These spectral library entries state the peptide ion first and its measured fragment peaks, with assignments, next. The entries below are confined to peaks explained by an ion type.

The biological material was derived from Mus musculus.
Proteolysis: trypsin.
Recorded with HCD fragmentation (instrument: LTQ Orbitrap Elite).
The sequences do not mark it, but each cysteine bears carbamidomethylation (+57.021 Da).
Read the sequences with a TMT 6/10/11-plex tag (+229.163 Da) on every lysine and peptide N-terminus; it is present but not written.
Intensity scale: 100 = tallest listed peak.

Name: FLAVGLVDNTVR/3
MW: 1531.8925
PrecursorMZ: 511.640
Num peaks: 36
120.0806 7 immonium F
143.1178 13 AV-CO internal
158.0919 4 y1-NH3
171.1121 6 AV internal
173.1284 6 TV-CO internal
175.1192 34 y1
201.1235 4 TV internal
215.1028 5 VD internal
216.0981 5 NT internal
230.0770 6 DN internal
230.1706 60 intact tag
257.1609 9 y2-NH3
274.1868 8 y2
313.1147 6 DNT-H2O internal
331.1240 10 DNT internal
349.2431 16 a1
375.2350 4 y3
377.2382 47 b1
462.3282 15 a2
471.2658 4 y4-H2O
472.2522 7 y4-NH3
489.2792 39 y4
490.3255 69 b2
533.3649 13 a3
561.3603 100 b3
586.2963 3 y5-H2O
604.3063 63 y5
632.4370 7 a4
660.4309 21 b4
686.3505 3 y6-NH3
703.3749 46 y6
717.4501 63 b5
802.5349 6 a6
816.4568 4 y7
830.5340 10 b6
873.4809 17 y8
Confidence in the match: 0.99

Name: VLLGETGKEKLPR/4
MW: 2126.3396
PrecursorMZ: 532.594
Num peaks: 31
102.0553 14 immonium E
112.0874 10 immonium R-NH3
143.1185 25 LG-CO internal
171.1134 25 LG internal
175.1197 27 y1
230.1711 100 intact tag
255.1463 20 y2-NH3
272.1729 19 y2
284.1982 9 LLG internal
301.2447 23 a1
329.2399 47 b1
371.7628 7 y4²⁺
385.2585 6 y3
442.3244 48 b2
462.9682 11 y8³⁺
463.3064 17 y8³⁺ 13C
528.3375 9 precursor-NH3⁴⁺
555.4087 16 b3
562.6826 10 y11³⁺
581.7059 7 b10³⁺
600.3775 24 y12³⁺
612.4325 18 b4
619.3996 6 b11³⁺
643.4206 8 y7²⁺
685.4361 6 y8-NH3²⁺
693.9441 11 y8²⁺
741.4741 13 b5
778.4651 9 y10-NH3²⁺
786.9813 33 y10²⁺
843.5214 21 y11²⁺
900.0644 17 y12²⁺
Confidence in the match: 0.99

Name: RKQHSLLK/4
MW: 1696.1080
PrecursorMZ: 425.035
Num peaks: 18
110.0715 91 immonium H
230.1708 83 intact tag
336.8877 8 b4³⁺
338.1840 6 HSL internal
363.7560 10 b2-NH3²⁺
365.8991 16 b5³⁺
372.2709 8 b2²⁺
376.2766 100 y1
403.5943 9 b6³⁺
427.7855 41 b3-NH3²⁺
436.2997 9 b3²⁺
489.3613 77 y2
496.3156 15 b4-NH3²⁺
504.8286 7 b4²⁺
539.8328 14 b5-NH3²⁺
602.4453 21 y3
604.8864 8 b6²⁺
689.4780 16 y4
Confidence in the match: 0.99

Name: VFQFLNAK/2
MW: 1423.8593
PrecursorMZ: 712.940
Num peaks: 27
101.0712 3 immonium Q
120.0810 13 immonium F
230.1706 100 intact tag
248.1389 3 FQ-CO internal
261.1600 2 FL internal
276.1347 14 FQ internal
301.2441 30 a1
329.2390 34 b1
375.2054 2 FLN internal
376.2762 16 y1
423.2033 4 FQF internal
446.2414 2 FLNA internal
447.3139 14 y2
476.3077 20 b2
544.3252 2 y3-NH3
561.3566 17 y3
576.3724 9 a3
604.3675 26 b3
674.4408 11 y4
723.4418 7 a4
751.4374 14 b4
821.5115 8 y5
836.5211 2 a5
864.5247 7 b5
949.5720 4 y6
978.5632 7 b6
1096.6399 6 y7
Confidence in the match: 0.99